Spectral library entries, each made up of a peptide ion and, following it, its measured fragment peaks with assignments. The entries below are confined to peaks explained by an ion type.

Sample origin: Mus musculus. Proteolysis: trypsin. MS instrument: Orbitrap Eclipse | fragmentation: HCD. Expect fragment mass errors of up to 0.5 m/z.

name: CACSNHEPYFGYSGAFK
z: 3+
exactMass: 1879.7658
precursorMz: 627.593
mz_array: [294.22, 422.14, 438.73, 494.30, 509.29, 672.42, 729.42, 876.40]
intensity_array: [23, 19, 14, 8, 44, 32, 100, 51]
assignment: ["y2", "y4 or b8^2+", "y8^2+", "b9-18^2+", "y5", "y6", "y7", "y8"]
ID confidence: 99%

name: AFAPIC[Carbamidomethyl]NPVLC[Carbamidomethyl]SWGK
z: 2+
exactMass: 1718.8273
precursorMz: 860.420
mz_array: [191.12, 204.12, 219.14, 272.06, 290.08, 387.14, 390.29, 472.30, 477.20, 610.72, 637.26, 642.41, 715.96, 750.36, 751.30, 774.22, 946.48, 947.51, 1060.58, 1061.57]
intensity_array: [21, 14, 48, 4, 13, 7, 7, 6, 20, 10, 25, 5, 100, 21, 35, 7, 79, 6, 41, 5]
assignment: ["a2", "y2", "b2", "b3-18", "b3", "b4", "y3", "a5", "y4", "y10^2+", "y5", "b6-18", "y12^2+", "y6", "y13^2+", "b7", "y8", "y8 isotope", "y9", "y9 isotope"]
ID confidence: 99%